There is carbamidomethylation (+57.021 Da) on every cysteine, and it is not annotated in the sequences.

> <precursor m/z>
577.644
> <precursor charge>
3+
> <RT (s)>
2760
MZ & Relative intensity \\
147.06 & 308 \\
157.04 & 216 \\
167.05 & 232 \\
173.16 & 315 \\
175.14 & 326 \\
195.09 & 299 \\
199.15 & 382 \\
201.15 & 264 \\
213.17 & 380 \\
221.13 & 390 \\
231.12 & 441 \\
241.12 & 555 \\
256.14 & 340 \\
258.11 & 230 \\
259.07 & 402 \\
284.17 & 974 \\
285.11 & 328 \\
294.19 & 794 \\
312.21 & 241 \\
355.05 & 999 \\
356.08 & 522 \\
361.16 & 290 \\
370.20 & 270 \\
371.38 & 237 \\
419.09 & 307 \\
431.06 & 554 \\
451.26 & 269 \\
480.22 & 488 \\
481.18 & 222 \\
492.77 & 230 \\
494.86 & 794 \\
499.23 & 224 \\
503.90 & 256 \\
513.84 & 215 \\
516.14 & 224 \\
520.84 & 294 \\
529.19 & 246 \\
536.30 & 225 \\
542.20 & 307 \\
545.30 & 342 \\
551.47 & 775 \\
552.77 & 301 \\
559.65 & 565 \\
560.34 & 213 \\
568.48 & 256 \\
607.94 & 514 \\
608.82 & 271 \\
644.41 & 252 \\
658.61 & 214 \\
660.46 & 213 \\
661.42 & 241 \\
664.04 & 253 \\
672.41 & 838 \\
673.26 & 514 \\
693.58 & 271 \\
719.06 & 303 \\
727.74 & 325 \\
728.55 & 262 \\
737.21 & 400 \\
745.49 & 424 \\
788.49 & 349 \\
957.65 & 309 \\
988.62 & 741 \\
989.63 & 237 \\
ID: EEEELISLKDRIEK [0.99]
Theoretical neutral mass: 1729.9098 Da | Intensity explained: 28% | Cleavages seen: 9 of 13 | Neutral mass: 1729.910 Da | Order not shown by the fragments: R11-E13
Marked peaks: y8²⁺ at 494.86, y9²⁺ at 551.47, y8 at 988.62, y10²⁺ at 607.94, a2 at 231.12, b2 at 259.07, y12²⁺ at 737.21, y6 at 788.49, y4 at 545.30, y1 at 147.06, b3-H2O at 370.20, y7²⁺ at 451.26, y8+i at 989.63, y2-H2O at 258.11, b9²⁺ at 536.30, b4-H2O at 499.23, y5 at 660.46

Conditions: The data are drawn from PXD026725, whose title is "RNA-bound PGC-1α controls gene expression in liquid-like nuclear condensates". The sample comes from Mus musculus. The proteins were cleaved with trypsin. Expect fragment mass errors of up to 0.5 m/z.